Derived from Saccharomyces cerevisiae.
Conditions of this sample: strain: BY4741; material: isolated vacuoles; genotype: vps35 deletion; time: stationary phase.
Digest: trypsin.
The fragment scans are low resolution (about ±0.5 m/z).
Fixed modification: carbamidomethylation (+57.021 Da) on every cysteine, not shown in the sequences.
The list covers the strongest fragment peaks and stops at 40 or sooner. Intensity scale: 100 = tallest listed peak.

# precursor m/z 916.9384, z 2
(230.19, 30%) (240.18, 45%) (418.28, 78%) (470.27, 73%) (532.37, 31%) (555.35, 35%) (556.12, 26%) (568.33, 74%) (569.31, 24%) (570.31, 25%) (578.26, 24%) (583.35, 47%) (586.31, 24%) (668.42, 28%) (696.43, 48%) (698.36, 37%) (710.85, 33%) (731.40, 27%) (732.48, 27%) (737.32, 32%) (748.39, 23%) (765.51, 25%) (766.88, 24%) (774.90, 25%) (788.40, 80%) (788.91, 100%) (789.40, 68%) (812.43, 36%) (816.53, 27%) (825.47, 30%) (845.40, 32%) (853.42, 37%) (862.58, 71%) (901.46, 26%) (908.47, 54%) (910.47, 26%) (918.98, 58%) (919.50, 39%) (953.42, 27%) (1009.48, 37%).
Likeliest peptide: KEPDLIEYFESSGYR
Confidence: very strong
Modified residues: none
Molecular formula: C83H121N19O28
Monoisotopic mass: 1831.8628 Da
Backbone bonds with an ion: 9 of 14
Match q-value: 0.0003
Protein's organism: Saccharomyces cerevisiae
Measured neutral mass: 1831.862 Da
Matched peaks:
569.31	y5
698.36	y6
845.40	y7
788.40	y13²⁺
470.27	b4
583.35	b5
696.43	b6
825.47	b7
568.33	b9²⁺
748.39	b13²⁺
240.18	b2-H2O
230.19	a2
555.35	a5
668.42	a6